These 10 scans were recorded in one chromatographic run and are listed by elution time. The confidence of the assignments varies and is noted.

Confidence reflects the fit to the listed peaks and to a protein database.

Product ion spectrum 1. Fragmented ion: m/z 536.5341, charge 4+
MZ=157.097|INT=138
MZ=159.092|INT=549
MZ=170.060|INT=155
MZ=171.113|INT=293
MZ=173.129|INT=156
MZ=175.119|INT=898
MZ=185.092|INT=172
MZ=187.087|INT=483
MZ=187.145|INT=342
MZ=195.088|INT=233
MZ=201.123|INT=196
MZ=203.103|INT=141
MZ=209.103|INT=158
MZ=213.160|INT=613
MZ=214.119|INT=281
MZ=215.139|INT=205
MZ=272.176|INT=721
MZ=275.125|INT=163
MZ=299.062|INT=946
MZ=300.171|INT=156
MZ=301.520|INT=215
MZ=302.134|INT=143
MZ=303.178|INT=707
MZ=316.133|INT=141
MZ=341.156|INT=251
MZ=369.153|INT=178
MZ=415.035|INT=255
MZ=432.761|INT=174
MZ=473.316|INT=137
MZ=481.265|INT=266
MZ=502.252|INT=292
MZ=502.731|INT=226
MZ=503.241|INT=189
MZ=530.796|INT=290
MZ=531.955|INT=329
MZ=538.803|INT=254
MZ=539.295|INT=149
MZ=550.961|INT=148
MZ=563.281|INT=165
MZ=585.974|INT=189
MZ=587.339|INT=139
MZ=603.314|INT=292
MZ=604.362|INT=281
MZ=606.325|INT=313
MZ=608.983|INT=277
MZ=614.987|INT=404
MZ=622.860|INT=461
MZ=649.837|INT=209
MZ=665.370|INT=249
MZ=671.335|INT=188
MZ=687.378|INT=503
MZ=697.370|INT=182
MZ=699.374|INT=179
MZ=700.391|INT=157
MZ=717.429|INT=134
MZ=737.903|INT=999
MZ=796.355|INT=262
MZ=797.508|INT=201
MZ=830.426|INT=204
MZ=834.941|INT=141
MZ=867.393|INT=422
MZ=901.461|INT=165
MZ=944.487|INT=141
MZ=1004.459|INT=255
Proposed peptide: LWSSGHTEAIVTTSQAAARR isolated at M+1, probability 0.99
PTMs: none
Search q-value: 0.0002
Interpreted peaks: y_1 at 175.12 | y_9^2 at 481.27 | y_10^2 at 530.80 | y_11^2 at 587.34 | y_12^2 at 622.86 | y_13^2 at 687.38 | y_14^2 at 737.90 | y_16^2 at 834.94 | y_17^3 at 585.97 | y_18^3 at 614.99 | b_2 at 300.17 | y_9-NH3 at 944.49 | a_2 at 272.18 | internal AAA at 214.12 | internal TEA at 302.13 | internal SSGH at 369.15 | imm W at 159.09

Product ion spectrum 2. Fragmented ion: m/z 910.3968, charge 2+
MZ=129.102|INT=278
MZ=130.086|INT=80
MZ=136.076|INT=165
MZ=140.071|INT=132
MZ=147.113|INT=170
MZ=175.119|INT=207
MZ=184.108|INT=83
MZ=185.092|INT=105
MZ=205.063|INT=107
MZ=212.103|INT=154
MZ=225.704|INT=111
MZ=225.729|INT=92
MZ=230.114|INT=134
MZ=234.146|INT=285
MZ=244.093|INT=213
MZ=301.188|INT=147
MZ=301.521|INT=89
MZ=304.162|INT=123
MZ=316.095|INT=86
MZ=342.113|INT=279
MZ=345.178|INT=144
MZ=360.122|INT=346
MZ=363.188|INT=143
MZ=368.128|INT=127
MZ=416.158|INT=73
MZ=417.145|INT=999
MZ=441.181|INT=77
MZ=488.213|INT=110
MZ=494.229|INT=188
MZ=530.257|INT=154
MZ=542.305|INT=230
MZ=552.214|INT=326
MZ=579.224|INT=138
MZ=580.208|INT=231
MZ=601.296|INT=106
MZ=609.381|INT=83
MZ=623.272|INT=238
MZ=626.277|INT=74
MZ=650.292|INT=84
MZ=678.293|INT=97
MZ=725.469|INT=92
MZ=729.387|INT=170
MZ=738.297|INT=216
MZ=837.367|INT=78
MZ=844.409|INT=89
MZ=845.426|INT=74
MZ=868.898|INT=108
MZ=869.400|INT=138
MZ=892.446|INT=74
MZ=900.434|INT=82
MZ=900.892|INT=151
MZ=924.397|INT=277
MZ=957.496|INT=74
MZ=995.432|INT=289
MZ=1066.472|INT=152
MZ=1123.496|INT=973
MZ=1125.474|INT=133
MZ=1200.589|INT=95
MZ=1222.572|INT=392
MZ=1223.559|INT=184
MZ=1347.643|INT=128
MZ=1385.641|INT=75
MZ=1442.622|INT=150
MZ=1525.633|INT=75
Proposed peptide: QTM[Oxidation]GYVGAASVDEMESK isolated at M+1, probability 0.90
PTMs: oxidation on M3
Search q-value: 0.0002
Interpreted peaks: y_1 at 147.11 | y_2 at 234.15 | y_3 at 363.19 | y_4 at 494.23 | y_5 at 623.27 | y_6 at 738.30 | y_7 at 837.37 | y_8 at 924.40 | y_9 at 995.43 | y_10 at 1066.47 | y_11 at 1123.50 | y_12 at 1222.57 | y_13 at 1385.64 | b_2 at 230.11 | y_1-H2O at 129.10 | y_1-NH3 at 130.09 | y_3-H2O at 345.18 | b_2-H2O at 212.10 | b_3-NH3 at 360.12 | b_4-H2O at 416.16 | b_4-NH3 at 417.15 | b_5-H2O at 579.22 | b_5-NH3 at 580.21 | b_6-H2O at 678.29 | precursor-H2O^2 at 900.89 | internal M[Oxidation]G at 205.06 | internal M[Oxidation]GY at 368.13 | imm Y at 136.08

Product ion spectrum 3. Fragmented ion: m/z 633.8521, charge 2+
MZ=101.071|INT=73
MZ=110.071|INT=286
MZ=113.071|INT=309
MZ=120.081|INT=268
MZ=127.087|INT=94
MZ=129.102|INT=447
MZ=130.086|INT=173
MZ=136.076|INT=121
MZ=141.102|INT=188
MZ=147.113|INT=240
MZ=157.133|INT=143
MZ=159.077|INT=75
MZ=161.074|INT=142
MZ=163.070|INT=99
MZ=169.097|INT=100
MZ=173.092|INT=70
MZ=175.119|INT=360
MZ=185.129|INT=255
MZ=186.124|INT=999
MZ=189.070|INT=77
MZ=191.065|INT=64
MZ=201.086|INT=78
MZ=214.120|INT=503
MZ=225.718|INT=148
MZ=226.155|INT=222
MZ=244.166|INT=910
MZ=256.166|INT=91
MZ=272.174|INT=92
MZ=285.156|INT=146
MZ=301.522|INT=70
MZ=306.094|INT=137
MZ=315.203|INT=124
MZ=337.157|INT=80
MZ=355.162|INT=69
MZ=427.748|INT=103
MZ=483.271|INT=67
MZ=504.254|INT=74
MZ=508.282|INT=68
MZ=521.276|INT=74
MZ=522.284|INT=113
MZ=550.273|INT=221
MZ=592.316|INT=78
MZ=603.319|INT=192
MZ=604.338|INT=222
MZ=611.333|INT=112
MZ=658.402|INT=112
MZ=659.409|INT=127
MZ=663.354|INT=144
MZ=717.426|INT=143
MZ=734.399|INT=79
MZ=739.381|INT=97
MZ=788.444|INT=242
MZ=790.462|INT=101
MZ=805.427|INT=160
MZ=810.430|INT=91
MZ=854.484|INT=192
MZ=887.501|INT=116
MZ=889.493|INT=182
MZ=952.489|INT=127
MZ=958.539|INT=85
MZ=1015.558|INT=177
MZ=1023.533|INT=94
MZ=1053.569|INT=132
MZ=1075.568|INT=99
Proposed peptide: [Carbamyl]-GIAQHIAAFAPK, probability 0.80; alternatively other, probability 0.20
Interpreted peaks: y_1 at 147.11 | y_2 at 244.17 | y_3 at 315.20 | y_6 at 604.34 | y_7 at 717.43 | y_8 at 854.48 | y_8^2 at 427.75 | y_10 at 1053.57 | b_2 at 214.12 | b_3 at 285.16 | b_5 at 550.27 | b_6 at 663.35 | b_7 at 734.40 | b_8 at 805.43 | b_9 at 952.49 | b_10 at 1023.53 | y_1-H2O at 129.10 | y_1-NH3 at 130.09 | y_2-H2O at 226.16 | y_9-NH3^2 at 483.27 | a_2 at 186.12 | internal AP-CO at 141.10 | internal IA-CO at 157.13 | internal AP at 169.10 | internal IA at 185.13 | internal IAA at 256.17 | imm Q at 101.07 | imm H at 110.07 | imm F at 120.08

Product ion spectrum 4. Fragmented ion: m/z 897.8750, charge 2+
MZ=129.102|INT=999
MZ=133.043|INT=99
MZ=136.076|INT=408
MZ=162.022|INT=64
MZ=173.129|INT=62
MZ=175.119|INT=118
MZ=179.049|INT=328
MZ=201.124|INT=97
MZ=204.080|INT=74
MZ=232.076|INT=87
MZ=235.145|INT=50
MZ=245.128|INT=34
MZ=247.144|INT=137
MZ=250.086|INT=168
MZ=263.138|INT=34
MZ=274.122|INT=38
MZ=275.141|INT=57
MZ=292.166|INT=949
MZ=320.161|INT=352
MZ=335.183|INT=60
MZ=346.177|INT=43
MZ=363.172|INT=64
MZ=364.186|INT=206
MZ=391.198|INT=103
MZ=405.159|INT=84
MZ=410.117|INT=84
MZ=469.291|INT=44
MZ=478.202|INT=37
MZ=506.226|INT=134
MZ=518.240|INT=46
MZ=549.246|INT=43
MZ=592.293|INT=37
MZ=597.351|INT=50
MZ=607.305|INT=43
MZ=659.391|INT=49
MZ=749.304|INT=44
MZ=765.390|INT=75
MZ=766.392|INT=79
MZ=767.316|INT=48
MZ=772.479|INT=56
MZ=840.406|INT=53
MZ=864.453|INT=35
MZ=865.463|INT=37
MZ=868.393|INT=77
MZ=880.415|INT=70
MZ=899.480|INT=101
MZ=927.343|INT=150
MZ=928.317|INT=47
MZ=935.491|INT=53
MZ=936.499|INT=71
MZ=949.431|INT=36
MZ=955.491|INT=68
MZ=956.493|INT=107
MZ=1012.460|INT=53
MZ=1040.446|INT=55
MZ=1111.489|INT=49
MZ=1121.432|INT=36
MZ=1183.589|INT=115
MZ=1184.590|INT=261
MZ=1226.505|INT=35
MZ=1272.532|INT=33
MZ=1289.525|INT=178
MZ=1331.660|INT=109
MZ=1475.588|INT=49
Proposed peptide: [Carbamidomethyl]-VYADPAGHPFC[Carbamidomethyl]LC[Carbamidomethyl]AC[Carbamidomethyl], probability 0.75; alternatively other, probability 0.25
Interpreted peaks: y_1 at 179.05 | y_2 at 250.09 | y_3 at 410.12 | y_9 at 1121.43 | y_11 at 1289.53 | y_13 at 1475.59 | b_2 at 320.16 | b_3 at 391.20 | b_4 at 506.23 | b_8 at 868.39 | y_2-H2O at 232.08 | a_1 at 129.10 | a_2 at 292.17 | a_8 at 840.41 | internal PF at 245.13 | internal C[Carbamidomethyl]L at 274.12 | internal PFC[Carbamidomethyl] at 405.16 | internal PFC[Carbamidomethyl]L at 518.24 | imm C(cam) at 133.04 | imm Y at 136.08

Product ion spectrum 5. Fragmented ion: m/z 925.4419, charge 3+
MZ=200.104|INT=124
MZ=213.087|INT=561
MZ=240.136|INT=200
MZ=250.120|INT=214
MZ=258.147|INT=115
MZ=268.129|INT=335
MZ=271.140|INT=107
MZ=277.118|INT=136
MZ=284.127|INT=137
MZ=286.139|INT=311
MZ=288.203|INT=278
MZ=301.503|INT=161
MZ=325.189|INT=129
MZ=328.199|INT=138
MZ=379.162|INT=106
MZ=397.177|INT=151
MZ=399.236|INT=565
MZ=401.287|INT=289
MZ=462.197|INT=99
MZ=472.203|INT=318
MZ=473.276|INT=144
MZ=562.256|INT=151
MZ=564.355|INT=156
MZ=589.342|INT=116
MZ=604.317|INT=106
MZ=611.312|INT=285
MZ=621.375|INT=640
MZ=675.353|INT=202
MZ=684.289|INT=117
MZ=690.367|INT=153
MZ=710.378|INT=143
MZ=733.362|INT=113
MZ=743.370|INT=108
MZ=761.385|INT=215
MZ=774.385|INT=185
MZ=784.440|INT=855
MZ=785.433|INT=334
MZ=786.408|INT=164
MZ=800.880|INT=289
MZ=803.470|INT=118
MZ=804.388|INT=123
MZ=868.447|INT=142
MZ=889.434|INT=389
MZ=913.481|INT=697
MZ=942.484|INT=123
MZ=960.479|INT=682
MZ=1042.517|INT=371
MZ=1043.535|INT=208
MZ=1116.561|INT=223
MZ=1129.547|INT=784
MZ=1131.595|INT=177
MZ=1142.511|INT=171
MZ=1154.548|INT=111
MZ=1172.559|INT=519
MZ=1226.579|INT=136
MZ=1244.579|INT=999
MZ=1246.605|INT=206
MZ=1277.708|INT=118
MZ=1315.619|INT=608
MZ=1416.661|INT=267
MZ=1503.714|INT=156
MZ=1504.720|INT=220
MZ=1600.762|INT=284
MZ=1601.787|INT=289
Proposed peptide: GVEFEKAGAAPDPSTADSEEYGYILR isolated at M+2, probability 0.99
PTMs: none
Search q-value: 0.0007
Interpreted peaks: y_2 at 288.20 | y_3 at 401.29 | y_4 at 564.36 | y_5 at 621.38 | y_6 at 784.44 | y_7 at 913.48 | y_8 at 1042.52 | y_9 at 1129.55 | y_10 at 1244.58 | y_11 at 1315.62 | y_12 at 1416.66 | y_13 at 1503.71 | y_14 at 1600.76 | y_14^2 at 800.88 | b_3 at 286.14 | b_5 at 562.26 | b_7 at 761.39 | b_9 at 889.43 | b_10 at 960.48 | b_12 at 1172.56 | y_10-H2O at 1226.58 | b_3-H2O at 268.13 | b_7-H2O at 743.37 | b_10-H2O at 942.48 | b_12-H2O at 1154.55 | a_3 at 258.15 | internal AGA at 200.10 | internal PD at 213.09 | internal AAP at 240.14 | internal AGAA at 271.14 | internal EF at 277.12 | internal APD at 284.13 | internal KAGA at 328.20 | internal PSTAD at 472.20 | y_13 isotope at 1504.72

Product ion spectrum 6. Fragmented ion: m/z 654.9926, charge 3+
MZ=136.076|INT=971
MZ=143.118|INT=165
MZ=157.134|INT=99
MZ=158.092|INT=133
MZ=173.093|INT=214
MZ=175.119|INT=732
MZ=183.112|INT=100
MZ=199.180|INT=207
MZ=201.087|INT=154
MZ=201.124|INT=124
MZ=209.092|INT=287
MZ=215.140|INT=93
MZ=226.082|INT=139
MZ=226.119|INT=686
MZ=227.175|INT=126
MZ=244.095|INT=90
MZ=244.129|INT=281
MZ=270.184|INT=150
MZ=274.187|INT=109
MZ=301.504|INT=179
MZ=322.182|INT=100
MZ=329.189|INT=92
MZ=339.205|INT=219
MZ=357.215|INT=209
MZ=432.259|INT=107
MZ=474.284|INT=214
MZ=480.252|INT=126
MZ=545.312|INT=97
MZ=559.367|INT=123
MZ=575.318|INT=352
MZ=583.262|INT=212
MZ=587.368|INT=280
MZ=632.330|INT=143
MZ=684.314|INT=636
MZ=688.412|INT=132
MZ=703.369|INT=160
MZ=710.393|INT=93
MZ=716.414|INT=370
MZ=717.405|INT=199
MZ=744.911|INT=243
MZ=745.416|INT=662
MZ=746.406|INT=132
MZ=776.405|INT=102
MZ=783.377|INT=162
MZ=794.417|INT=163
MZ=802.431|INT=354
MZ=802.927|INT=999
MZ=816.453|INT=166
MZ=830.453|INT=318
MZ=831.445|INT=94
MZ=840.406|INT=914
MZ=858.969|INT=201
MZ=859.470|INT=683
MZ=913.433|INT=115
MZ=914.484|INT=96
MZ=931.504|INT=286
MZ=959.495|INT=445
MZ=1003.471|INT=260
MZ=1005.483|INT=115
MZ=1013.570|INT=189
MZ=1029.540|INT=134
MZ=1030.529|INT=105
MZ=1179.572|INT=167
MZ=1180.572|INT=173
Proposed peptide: RIFGLENEYGVTC[Carbamidomethyl]TFR isolated at M+1, probability 0.99
PTMs: carbamidomethylation on C13
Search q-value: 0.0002
Interpreted peaks: y_1 at 175.12 | y_4 at 583.26 | y_5 at 684.31 | y_6 at 783.38 | y_7 at 840.41 | y_8 at 1003.47 | b_4 at 474.28 | b_5 at 587.37 | b_6 at 716.41 | b_7 at 830.45 | b_8 at 959.50 | b_8^2 at 480.25 | b_10 at 1179.57 | y_1-NH3 at 158.09 | a_6 at 688.41 | a_8 at 931.50 | imm Y at 136.08 | b_10 isotope at 1180.57

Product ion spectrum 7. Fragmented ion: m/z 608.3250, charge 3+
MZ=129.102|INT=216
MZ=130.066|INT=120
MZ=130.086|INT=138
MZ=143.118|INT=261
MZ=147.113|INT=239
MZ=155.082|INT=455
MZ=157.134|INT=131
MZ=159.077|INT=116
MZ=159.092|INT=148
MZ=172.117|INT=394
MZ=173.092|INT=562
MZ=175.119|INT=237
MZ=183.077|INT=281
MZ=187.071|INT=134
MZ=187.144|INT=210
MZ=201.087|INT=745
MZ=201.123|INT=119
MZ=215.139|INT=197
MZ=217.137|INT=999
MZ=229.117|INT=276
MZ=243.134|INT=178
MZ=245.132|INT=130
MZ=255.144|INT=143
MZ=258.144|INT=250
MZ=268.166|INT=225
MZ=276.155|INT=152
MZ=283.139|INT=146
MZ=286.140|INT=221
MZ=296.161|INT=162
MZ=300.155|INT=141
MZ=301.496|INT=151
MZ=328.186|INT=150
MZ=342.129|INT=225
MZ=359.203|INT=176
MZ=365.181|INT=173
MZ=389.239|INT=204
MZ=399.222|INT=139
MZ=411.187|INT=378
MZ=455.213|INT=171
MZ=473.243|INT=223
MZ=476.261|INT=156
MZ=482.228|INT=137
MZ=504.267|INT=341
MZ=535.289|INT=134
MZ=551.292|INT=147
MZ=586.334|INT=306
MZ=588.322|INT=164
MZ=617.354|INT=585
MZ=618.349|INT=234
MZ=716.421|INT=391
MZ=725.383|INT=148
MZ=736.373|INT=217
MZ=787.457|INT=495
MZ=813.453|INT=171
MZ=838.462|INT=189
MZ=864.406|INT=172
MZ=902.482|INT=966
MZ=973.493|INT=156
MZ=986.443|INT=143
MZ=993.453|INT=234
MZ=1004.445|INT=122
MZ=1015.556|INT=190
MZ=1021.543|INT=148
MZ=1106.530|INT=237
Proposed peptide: HIGSGVANLC[Carbamidomethyl]NLLNPSR isolated at M+1, probability 0.75; alternatively other, probability 0.25
Interpreted peaks: y_1 at 175.12 | y_3 at 359.20 | y_4 at 473.24 | y_5 at 586.33 | y_7 at 813.45 | y_8 at 973.49 | b_6 at 551.29 | b_6^2 at 276.16 | b_8 at 736.37

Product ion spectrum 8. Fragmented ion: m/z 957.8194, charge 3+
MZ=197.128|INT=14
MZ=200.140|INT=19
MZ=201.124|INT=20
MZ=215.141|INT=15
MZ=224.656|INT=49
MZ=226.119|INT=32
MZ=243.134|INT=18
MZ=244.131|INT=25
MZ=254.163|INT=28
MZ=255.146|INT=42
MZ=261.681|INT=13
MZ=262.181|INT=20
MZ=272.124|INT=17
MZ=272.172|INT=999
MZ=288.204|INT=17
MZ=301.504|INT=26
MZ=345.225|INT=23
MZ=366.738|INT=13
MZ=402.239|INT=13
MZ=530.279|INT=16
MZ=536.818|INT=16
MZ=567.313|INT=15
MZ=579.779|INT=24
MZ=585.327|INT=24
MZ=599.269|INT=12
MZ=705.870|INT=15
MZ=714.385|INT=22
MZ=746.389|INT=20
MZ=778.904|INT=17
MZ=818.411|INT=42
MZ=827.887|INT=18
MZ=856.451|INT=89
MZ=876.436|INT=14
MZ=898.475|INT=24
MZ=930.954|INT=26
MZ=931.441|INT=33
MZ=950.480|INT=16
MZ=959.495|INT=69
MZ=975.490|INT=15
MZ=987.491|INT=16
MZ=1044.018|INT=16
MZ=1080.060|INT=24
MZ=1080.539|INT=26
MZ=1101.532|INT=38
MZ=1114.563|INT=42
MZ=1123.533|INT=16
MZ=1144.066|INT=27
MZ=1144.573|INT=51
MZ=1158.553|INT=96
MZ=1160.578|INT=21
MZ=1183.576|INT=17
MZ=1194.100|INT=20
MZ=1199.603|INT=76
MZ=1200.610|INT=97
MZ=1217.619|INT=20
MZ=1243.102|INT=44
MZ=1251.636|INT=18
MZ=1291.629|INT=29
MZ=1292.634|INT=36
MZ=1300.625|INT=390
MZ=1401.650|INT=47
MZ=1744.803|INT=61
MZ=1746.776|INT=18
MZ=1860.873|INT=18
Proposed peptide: LDDKLEAILPVQEQVPGEEYTHGLR plus a sodium ion in place of a proton (+21.982 Da), site not determined, probability 0.40; alternatively other, probability 0.60
Interpreted peaks: y_2 at 288.20 | y_3 at 345.23 | y_6 at 746.39 | y_10 at 1158.55 | y_10^2 at 579.78 | y_16 at 1860.87 | y_16^2 at 930.95 | y_17^2 at 987.49 | y_18^2 at 1044.02 | y_20^2 at 1144.07 | y_21^2 at 1200.61 | b_5 at 585.33 | b_8 at 898.48 | b_23^2 at 1292.63 | y_15-NH3 at 1746.78 | b_5-H2O at 567.31 | a_2 at 201.12 | y_20^2 isotope at 1144.57

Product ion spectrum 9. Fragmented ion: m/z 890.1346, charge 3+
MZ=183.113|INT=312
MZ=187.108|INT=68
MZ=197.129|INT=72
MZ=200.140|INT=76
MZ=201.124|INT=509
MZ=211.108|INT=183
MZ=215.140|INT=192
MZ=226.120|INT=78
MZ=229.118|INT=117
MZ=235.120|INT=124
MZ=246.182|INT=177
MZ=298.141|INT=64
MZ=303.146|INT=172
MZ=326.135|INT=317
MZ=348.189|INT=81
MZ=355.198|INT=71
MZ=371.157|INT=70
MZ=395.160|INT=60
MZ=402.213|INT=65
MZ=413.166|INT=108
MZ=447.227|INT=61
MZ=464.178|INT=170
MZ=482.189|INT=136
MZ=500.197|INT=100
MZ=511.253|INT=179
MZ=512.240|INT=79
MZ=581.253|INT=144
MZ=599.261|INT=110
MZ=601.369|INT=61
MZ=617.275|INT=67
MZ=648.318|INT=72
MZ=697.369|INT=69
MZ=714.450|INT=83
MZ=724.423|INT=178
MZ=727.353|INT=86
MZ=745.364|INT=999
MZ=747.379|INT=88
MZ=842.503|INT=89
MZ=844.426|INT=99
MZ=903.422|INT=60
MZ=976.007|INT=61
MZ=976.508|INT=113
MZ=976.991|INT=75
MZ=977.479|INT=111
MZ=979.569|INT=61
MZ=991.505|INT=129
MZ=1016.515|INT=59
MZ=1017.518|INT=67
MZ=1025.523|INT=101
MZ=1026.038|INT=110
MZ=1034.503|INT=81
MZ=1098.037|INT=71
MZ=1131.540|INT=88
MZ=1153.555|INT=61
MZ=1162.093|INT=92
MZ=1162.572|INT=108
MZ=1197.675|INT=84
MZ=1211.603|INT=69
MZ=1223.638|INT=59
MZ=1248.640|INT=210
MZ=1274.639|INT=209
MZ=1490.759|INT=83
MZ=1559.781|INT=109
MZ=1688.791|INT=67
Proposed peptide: ELGSEVRVFAADVADEHQLQQVVK isolated at M+1, probability 0.90
PTMs: none
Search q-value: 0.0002
Interpreted peaks: y_2 at 246.18 | y_5 at 601.37 | y_6 at 714.45 | y_7 at 842.50 | y_8 at 979.57 | y_10 at 1223.64 | y_12^2 at 697.37 | b_9 at 1017.52 | b_12 at 1274.64 | b_15 at 1559.78 | b_16 at 1688.79 | b_18^2 at 977.48 | b_20^2 at 1098.04 | b_22^2 at 1211.60 | y_13-H2O at 1490.76 | b_21-NH3^2 at 1153.56 | a_2 at 215.14

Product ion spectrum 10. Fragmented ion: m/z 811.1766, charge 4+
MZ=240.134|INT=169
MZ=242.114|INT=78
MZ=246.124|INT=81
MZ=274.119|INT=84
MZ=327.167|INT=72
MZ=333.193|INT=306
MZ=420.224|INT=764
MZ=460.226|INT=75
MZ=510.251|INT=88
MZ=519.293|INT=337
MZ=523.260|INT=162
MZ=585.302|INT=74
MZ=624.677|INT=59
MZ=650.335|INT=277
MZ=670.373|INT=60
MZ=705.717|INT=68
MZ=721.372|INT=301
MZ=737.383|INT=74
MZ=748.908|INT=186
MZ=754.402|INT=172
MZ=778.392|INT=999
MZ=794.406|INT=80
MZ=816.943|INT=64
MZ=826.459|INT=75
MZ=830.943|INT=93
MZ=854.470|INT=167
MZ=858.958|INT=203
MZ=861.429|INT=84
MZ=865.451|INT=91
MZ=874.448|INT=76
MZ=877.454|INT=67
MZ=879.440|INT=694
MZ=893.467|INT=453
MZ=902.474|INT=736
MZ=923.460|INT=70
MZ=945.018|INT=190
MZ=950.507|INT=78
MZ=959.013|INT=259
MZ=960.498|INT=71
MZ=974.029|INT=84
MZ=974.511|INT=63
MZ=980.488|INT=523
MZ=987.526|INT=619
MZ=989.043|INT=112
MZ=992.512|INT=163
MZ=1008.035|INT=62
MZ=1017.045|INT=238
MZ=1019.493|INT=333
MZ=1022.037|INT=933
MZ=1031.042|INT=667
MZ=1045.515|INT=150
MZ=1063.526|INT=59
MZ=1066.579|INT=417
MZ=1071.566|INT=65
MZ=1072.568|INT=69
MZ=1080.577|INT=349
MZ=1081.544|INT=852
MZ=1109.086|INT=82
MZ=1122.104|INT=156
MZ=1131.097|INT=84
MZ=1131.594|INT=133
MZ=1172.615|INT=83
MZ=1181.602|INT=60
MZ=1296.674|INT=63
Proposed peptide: VVDDRLGVPLRFEYGSLGSVTTTGAMVSWK isolated at M+1, probability 0.99
PTMs: none
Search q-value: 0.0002
Interpreted peaks: y_2 at 333.19 | y_3 at 420.22 | y_4 at 519.29 | y_5 at 650.34 | y_6 at 721.37 | y_7 at 778.39 | y_8 at 879.44 | y_9 at 980.49 | y_10 at 1081.54 | b_5 at 585.30 | b_8 at 854.47 | b_13^2 at 748.91 | b_15^2 at 858.96 | b_16^2 at 902.47 | b_17^2 at 959.01 | b_18^2 at 987.53 | b_19^2 at 1031.04 | b_20^2 at 1080.58 | b_21^2 at 1131.10 | b_21^3 at 754.40 | y_8-H2O at 861.43 | y_10-H2O at 1063.53 | b_16-H2O^2 at 893.47 | b_17-NH3^2 at 950.51 | b_19-H2O^2 at 1022.04 | b_20-H2O^2 at 1071.57 | b_21-H2O^2 at 1122.10 | b_22-H2O^2 at 1172.62 | internal SW-CO at 246.12 | internal SW at 274.12 | b_21^2 isotope at 1131.59

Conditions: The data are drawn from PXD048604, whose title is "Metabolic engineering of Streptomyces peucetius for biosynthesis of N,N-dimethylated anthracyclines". This sample is of Streptomyces peucetius subsp. caesius origin. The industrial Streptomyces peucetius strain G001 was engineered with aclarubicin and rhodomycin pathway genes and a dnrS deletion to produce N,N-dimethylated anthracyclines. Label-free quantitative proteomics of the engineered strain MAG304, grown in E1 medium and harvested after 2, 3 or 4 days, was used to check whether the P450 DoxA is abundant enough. The proteins had been digested by trypsin. Instrument and fragmentation method: Q Exactive HF, HCD.